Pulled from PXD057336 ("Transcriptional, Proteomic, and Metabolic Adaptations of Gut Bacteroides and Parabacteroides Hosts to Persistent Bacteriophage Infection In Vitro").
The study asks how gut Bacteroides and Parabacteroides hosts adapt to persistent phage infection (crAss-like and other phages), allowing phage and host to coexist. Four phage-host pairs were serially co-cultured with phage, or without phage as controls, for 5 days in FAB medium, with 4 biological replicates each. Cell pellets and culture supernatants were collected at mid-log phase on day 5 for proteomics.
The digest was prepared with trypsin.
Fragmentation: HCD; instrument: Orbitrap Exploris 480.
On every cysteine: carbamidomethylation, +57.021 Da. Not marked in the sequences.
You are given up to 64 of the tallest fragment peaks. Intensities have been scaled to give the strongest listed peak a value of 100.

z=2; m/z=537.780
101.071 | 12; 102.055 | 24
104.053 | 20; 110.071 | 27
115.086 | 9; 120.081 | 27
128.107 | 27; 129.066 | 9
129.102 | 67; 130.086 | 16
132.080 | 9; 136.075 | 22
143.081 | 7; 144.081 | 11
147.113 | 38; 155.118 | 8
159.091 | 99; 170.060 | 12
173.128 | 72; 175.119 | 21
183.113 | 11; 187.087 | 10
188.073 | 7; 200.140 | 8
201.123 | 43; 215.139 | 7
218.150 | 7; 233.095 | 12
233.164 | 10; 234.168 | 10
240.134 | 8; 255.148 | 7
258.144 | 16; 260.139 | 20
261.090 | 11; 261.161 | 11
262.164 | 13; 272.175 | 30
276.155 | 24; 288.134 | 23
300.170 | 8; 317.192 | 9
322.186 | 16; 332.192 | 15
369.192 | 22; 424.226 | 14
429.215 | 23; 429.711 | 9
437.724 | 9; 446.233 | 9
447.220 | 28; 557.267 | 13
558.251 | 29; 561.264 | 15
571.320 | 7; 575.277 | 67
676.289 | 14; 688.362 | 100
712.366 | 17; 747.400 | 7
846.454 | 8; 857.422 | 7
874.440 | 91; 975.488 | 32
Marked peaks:
147.11,y1
218.15,y2
332.19,y3
447.22,y4
575.28,y5
688.36,y6
874.44,y7
437.72,y7++
975.49,y8
201.12,b2
857.42,b7
129.10,y1-H2O
130.09,y1-NH3
200.14,y2-H2O
557.27,y5-H2O
558.25,y5-NH3
183.11,b2-H2O
369.19,b3-H2O
173.13,a2
260.14,int(TW-CO)
272.18,int(WI-CO)
288.13,int(TW)
300.17,int(WI)
101.07,imm Q
159.09,imm W
Call: VTWIQDNAK
Probability: 0.99
Elemental formula: C48H75N13O15
Calculated mass: 1073.5506 Da
Backbone bonds with an ion: 8 of 8
Observed mass: 1073.545 Da
Residues the ladder does not order: none